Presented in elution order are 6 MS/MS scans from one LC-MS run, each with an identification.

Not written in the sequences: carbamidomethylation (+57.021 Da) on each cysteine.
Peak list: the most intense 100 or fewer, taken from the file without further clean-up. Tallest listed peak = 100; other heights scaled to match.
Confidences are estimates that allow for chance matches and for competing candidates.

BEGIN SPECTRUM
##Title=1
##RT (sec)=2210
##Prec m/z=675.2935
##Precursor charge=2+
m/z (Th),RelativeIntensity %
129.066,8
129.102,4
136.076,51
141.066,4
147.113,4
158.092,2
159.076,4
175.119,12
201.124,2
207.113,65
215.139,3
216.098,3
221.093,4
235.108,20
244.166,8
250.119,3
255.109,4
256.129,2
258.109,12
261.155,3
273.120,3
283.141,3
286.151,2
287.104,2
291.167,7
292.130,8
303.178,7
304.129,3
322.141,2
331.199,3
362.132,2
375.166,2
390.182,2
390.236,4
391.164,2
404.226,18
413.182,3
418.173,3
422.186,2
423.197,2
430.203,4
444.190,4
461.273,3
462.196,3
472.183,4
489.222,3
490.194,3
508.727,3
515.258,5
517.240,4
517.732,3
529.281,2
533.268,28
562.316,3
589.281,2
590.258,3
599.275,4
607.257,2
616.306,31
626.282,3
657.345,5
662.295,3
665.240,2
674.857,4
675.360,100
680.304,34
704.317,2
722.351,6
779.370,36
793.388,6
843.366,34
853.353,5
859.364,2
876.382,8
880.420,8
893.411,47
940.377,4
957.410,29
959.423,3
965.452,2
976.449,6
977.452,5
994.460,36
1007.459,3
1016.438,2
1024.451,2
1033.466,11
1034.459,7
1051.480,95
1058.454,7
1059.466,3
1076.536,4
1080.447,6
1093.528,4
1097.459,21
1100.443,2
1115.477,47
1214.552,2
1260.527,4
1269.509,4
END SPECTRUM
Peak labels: y1 +R at 175.119, y2 +Q at 303.178, y3 +T at 404.226, y4 +E at 533.268, y5 +M[Oxidation] at 680.304, y6 +Y at 843.366, y6^2+ at 422.186, y7 +N at 957.410, y8 +T at 1058.454, y9 +G at 1115.477, b2 +AY at 235.108, b3 +G at 292.130, y1-17 at 158.092, y2-17 at 286.151, y4-18 at 515.258, y5-64 at 616.306, y5-18 at 662.295, y6-64 at 779.370, y6-18^2+ at 413.182, y7-64 at 893.411, y7-17 at 940.377, y8-64 at 994.460, y9-64 at 1051.480, y9-18 at 1097.459, y10-64 at 1214.552, y10-18 at 1260.527, b4-18 at 375.166, b5-17 at 490.194, a2 at 207.113, internal-GT-18 at 141.066, internal-GT at 159.076, internal-TN at 216.098, internal-YG at 221.093, internal-GTN-18 at 255.109, internal-GTN at 273.120, internal-YGT-18 at 304.129, internal-YGT at 322.141, imm Y at 136.076, y8 isotope at 1059.466
Likeliest peptide: AYGTNYM[Oxidation]ETQR
Confidence in the match: confident
Modifications: oxidation on M7; Explained intensity: 67%; From protein: CFA20 domain-containing protein (g.34570, A0A1B6FGM5); Position in protein: 143-153; Residues whose order the peaks leave open: A1-Y2

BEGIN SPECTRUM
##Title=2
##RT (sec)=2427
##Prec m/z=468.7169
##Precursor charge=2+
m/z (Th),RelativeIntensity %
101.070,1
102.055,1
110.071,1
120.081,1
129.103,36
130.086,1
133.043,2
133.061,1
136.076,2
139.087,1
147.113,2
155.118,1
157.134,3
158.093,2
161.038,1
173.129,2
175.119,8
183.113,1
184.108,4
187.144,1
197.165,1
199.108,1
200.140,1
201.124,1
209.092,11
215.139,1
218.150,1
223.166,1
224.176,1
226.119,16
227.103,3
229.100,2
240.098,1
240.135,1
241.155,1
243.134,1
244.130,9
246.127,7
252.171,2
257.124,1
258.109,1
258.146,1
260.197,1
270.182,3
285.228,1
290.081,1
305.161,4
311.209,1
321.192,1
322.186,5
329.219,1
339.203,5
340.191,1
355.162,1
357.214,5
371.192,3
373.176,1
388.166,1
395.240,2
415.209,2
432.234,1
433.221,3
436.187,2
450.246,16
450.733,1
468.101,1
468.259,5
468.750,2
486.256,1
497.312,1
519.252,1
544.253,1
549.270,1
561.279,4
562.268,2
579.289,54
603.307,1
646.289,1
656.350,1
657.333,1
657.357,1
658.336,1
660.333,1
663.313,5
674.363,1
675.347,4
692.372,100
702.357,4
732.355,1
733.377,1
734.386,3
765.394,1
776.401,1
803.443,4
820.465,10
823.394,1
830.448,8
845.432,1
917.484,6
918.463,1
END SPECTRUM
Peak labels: y1 +K at 147.113, y3 +CE at 436.187, y4 +L at 549.270, y5 +N at 663.313, y6 +I at 776.401, b3 +CIN at 388.166, y1-18 at 129.103, y1-17 at 130.086, y2-18 at 258.146, y5-17 at 646.289, a1 at 133.043, a2 at 246.127, imm E at 102.055
Likeliest peptide: CINLCEK
Confidence in the match: fairly confident
Modifications: only the fixed ones; Explained intensity: 14%; From protein: Uncharacterized protein (g.17160, A0A1B6FQJ2); Position in protein: 505-511; Residues whose order the peaks leave open: C5-E6

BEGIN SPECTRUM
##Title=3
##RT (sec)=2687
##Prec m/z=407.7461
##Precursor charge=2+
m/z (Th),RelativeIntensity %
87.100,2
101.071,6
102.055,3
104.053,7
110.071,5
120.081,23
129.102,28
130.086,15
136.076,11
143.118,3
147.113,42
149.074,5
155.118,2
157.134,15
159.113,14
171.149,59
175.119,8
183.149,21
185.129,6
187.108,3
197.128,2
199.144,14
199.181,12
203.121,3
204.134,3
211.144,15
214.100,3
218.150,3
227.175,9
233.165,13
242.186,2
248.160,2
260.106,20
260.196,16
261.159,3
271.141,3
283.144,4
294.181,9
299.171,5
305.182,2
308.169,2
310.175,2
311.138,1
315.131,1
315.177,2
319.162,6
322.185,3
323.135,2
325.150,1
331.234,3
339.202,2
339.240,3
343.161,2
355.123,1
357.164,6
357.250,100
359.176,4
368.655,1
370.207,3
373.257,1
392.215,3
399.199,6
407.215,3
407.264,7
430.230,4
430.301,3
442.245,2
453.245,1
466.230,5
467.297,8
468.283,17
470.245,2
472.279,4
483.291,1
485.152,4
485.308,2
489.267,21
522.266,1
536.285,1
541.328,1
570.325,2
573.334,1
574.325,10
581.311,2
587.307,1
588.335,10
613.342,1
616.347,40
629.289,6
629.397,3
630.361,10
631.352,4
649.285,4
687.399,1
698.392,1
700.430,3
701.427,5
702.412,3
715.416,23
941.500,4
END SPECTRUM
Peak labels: y1 +K at 147.113, y2 +I at 260.196, y3 +P at 357.250, y4 +Q at 485.308, y5 +M at 616.347, y6 +V at 715.416, b2 +VV at 199.144, y1-18 at 129.102, y1-17 at 130.086, y2-18 at 242.186, y3-18 at 339.240, y4-18 at 467.297, y4-17 at 468.283, y6-17 at 698.392, a2 at 171.149, internal-PI-28 at 183.149, internal-PI at 211.144, internal-MQ at 260.106, internal-QPI at 339.202, internal-VMQ at 359.176, internal-MQPI at 470.245, imm Q at 101.071, imm M at 104.053
Likeliest peptide: VVMQPIK
Confidence in the match: confident
Modifications: none; Explained intensity: 56%; From protein: DUF4776 domain-containing protein (g.10881, A0A1B6GNJ3); Position in protein: 238-244; Residues whose order the peaks leave open: none

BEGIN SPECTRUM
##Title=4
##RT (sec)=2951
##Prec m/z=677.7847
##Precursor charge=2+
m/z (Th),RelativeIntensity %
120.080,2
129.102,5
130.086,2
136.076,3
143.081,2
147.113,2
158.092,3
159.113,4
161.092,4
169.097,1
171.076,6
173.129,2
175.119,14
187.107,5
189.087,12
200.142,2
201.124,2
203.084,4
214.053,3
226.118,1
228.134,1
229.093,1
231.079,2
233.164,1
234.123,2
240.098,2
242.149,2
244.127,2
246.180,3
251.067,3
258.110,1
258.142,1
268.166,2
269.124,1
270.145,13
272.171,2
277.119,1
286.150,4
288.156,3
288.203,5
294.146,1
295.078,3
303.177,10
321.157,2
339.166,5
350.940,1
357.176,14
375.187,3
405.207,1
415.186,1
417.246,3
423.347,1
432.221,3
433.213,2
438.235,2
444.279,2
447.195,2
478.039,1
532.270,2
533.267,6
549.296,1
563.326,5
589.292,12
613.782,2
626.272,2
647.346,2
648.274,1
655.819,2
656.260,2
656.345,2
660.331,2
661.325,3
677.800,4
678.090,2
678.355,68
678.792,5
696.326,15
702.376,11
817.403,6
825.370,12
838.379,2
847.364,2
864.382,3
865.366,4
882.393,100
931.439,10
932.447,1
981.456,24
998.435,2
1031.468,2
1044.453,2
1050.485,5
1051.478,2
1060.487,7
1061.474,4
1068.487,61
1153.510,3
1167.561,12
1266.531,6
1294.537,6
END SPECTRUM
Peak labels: y1 +R at 175.119, y2 +I at 288.203, y3 +E at 417.246, y4 +D at 532.270, y5 +G at 589.292, y6 +I at 702.376, y7 +D at 817.403, y8 +N at 931.439, y9 +E at 1060.487, b2 +M[Oxidation]M[Oxidation] at 295.078, y1-17 at 158.092, b2-64 at 231.079, y8 isotope at 932.447
Likeliest peptide: M[Oxidation]M[Oxidation]ENDIGDEIR
Confidence in the match: fairly confident
Modifications: oxidation on M1 and oxidation on M2; Explained intensity: 13%; From protein: Adenylate kinase 8 (g.17933, A0A1B6FAH0); Position in protein: 266-276; Residues whose order the peaks leave open: none

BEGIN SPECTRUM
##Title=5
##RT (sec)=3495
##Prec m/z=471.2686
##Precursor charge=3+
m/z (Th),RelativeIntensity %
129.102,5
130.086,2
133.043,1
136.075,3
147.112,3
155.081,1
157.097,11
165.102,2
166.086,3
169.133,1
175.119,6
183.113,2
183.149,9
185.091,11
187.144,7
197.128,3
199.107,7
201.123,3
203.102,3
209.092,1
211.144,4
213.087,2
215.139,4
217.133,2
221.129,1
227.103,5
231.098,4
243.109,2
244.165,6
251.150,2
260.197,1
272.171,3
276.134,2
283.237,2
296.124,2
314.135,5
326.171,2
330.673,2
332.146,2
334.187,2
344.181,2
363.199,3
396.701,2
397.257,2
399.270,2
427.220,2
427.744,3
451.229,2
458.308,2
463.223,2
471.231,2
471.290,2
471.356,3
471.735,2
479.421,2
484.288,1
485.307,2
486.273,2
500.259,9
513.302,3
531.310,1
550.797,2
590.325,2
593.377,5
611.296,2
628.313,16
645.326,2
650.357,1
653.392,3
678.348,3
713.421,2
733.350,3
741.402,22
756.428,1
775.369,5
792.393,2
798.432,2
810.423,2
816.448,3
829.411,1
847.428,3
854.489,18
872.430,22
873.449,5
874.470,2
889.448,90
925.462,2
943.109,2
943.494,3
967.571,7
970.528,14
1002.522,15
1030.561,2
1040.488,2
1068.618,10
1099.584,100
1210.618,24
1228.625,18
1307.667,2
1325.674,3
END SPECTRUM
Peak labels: y1 +R at 175.119, y3 +ST at 363.199, y4 +H at 500.259, y5 +Q at 628.313, y6 +L at 741.402, y7 +L at 854.489, y7^2+ at 427.744, y8 +L at 967.571, y8^2+ at 484.288, y9 +T at 1068.618, b2 +IT at 215.139, b3 +E at 344.181, y5-17 at 611.296, y10-18^2+ at 590.325, b2-18 at 197.128, b3-18 at 326.171, b4-18 at 427.220, b6-18 at 653.392, a2 at 187.144, internal-TET-18 at 314.135, internal-TET at 332.146
Likeliest peptide: ITETLLLQHSTR
Confidence in the match: confident
Modifications: none; Explained intensity: 21%; From protein: Uncharacterized protein (g.10702, A0A1B6F7Z5); Position in protein: 226-237; Residues whose order the peaks leave open: I1-T2, S10-T11

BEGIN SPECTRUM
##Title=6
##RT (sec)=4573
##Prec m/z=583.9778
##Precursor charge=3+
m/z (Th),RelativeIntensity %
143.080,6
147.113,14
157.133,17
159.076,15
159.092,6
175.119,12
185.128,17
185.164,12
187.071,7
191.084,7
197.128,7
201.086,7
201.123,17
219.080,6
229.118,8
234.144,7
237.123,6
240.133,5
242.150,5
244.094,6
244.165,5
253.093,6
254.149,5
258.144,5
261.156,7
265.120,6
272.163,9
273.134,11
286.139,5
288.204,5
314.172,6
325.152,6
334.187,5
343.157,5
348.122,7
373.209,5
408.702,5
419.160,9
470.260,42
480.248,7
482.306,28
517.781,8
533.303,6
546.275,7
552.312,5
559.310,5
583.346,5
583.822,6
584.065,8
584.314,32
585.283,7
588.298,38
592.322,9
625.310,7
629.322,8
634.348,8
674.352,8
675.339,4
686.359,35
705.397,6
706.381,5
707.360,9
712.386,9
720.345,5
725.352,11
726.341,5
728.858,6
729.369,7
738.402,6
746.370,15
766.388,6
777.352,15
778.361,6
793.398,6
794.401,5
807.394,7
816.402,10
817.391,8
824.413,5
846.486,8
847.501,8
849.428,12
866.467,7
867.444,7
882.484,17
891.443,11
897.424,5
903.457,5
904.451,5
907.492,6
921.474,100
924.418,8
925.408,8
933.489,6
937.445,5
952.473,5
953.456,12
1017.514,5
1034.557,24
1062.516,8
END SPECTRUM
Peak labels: y1 +K at 147.113, y5 at 588.298, y6 +H at 725.352, y7 +V at 824.413, y8 +P at 921.474, y9 +L at 1034.557, y9^2+ at 517.781, b2 +LA at 185.128, b3 +S at 272.163, y2-17 at 258.144, y4-18^2+ at 237.123, y5-17^2+ at 286.139, y7-17 at 807.394, y8-18 at 903.457, b3-18 at 254.149, b14-18^2+ at 729.369, b15-18^2+ at 793.398, a2 at 157.133, a3 at 244.165, internal-EAI at 314.172, internal-PVH at 334.187, internal-SME at 348.122, internal-ASME at 419.160
Likeliest peptide: LASMEAILPVHPDTQK
Confidence in the match: confident
Modifications: none; Explained intensity: 32%; Residues whose order the peaks leave open: L1-A2, M4-I7, P12-Q15

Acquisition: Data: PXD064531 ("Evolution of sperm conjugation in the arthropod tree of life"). Recorded for this sample: organism: Cuerna striata; material: spermatostyles (pooled from several males); extract: SDS-PAGE gel slice, in-gel tryptic digest; fraction: gel slice 2. Proteins were digested with trypsin. Instrument: Orbitrap Fusion Lumos.